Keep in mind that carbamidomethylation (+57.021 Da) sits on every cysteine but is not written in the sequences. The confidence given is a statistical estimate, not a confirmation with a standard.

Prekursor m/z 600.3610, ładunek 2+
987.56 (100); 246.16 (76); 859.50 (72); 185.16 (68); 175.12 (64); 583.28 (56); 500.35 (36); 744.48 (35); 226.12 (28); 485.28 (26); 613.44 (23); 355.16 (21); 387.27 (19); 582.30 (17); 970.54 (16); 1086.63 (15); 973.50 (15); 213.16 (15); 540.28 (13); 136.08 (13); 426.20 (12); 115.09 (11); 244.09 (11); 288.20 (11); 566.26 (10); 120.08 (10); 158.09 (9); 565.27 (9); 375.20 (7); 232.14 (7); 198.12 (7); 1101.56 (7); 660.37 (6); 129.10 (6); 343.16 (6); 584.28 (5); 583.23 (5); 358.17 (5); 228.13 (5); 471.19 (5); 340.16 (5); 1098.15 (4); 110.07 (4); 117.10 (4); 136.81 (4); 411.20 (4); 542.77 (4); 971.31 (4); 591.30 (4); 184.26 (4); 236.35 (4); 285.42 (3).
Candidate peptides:
  IVQDMILVLR (0.99)
Mods: none; Monoisotopic mass: 1198.7108 Da; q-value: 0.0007
Peak assignments: 158.09 (y1-NH3) | 175.12 (y1) | 185.16 (a2) | 213.16 (b2) | 228.13 (internal VQ) | 244.09 (internal QD) | 288.20 (y2) | 343.16 (internal VQD) | 387.27 (y3) | 485.28 (y8-H2O^2) | 500.35 (y4) | 613.44 (y5) | 744.48 (y6) | 859.50 (y7) | 970.54 (y8-NH3) | 987.56 (y8) | 1086.63 (y9)

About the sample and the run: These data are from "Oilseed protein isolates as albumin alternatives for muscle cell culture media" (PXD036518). Recorded for this sample: organism: Brassica napus; material: rapeseed protein isolate; extract: alkaline extraction, acid precipitation, soluble at pH 7.2, ultrafiltration 3 kDa. The protein sample was treated with trypsin for digestion. The measurements used Orbitrap Exploris 480 as the mass spectrometer and HCD for fragmentation.